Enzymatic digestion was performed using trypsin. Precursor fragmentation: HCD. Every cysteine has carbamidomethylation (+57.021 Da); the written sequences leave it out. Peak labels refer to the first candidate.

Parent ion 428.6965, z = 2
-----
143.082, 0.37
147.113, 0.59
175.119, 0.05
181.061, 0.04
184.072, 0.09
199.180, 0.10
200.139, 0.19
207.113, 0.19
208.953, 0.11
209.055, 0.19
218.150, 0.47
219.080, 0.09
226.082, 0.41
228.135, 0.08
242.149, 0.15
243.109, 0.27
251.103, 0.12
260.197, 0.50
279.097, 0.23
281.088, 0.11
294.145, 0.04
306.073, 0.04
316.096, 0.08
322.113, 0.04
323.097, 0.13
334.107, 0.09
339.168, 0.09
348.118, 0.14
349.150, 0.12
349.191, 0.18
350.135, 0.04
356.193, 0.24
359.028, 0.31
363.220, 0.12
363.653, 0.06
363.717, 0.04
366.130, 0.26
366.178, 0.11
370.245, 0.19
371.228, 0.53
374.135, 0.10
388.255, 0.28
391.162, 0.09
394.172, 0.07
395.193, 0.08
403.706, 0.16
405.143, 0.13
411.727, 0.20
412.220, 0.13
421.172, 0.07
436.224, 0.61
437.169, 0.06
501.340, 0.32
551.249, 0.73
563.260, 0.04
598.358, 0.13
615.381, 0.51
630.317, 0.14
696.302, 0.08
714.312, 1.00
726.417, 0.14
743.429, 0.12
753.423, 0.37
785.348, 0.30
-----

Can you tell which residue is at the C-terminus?
Lysine, K.

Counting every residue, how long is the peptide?
8 residues in total.

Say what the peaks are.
{"147.11": "y1 +K", "218.15": "y2 +A", "349.19": "y3 +M", "436.22": "y4 +S", "551.25": "y5 +D", "714.31": "y6 +Y", "785.35": "y7 +A", "143.08": "b2 +AA", "421.17": "b4 +YD", "200.14": "y2-H2O", "696.30": "y6-H2O", "349.15": "y6-NH3++", "316.10": "int DSM-H2O", "334.11": "int DSM", "348.12": "int YDS-H2O", "350.14": "int AYD", "366.13": "int YDS", "405.14": "int DSMA", "437.17": "int AYDS"}

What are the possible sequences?
AAYDSMAK [0.99]

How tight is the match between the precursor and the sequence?
The computed m/z is 428.6971; the error is therefore -1.4 ppm.

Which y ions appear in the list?
y1, y2, y3, y4, y5, y6 and y7.

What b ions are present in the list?
b2 and b4.